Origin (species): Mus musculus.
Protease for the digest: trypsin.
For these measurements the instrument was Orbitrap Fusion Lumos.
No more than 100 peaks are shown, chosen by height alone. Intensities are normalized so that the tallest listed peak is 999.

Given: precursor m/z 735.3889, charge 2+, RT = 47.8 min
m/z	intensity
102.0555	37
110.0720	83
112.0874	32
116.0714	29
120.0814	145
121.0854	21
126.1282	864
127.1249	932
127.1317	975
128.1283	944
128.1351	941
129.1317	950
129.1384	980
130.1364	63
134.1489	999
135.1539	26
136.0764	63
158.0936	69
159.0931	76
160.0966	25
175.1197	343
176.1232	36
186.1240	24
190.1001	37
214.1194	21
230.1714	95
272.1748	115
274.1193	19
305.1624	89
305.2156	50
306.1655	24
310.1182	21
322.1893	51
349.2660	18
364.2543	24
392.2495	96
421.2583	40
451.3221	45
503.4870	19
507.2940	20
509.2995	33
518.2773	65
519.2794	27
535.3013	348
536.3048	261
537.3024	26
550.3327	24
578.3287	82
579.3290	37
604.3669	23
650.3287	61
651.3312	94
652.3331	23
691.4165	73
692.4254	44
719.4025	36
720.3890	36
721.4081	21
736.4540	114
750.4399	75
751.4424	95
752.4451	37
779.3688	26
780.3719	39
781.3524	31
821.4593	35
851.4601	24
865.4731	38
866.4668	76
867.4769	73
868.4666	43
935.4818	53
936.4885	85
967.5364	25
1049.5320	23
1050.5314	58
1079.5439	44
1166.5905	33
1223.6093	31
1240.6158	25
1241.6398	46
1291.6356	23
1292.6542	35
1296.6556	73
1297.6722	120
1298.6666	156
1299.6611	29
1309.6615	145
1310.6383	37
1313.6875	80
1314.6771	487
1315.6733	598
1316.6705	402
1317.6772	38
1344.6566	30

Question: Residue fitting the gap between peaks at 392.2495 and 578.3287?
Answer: A difference of 186.0792 is observed; it matches tryptophan (W), residue mass 186.0793.

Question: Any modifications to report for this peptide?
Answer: Yes. Mods: a TMTpro tag on the N-terminus.

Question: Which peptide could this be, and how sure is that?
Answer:
  (+304.21)-SWIEDNVFR, near certain, 99%

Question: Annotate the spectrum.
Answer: E immonium 102.0555, R-NH3 immonium 112.0874, F immonium 120.0814, F immonium iso1 121.0854, reporter 126.1282, reporter 127.1249, reporter 127.1317, reporter 128.1283, reporter 128.1351, reporter 129.1317, reporter 129.1384, reporter 130.1364, reporter 134.1489, reporter 135.1539, y1-NH3 158.0936, W immonium 159.0931, y1 175.1197, y1 iso1 176.1232, y2-NH3 305.1624, cleaved tag 305.2156, y2-NH3 iso1 306.1655, y2 322.1893, a1 364.2543, b1 392.2495, y3 421.2583, y4-NH3 518.2773, y4-NH3 iso1 519.2794, y4 535.3013, a2 550.3327, b2 578.3287, b2 iso1 579.3290, y5 650.3287, b3 691.4165, b3 iso1 692.4254, y6 779.3688, b5 935.4818, b6 1049.5320

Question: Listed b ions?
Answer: b1, b2, b3, b5 and b6.

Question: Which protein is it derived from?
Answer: Cytoplasmic polyadenylation element-binding protein 2 (Cpeb2, Q812E0), residues 123 to 131.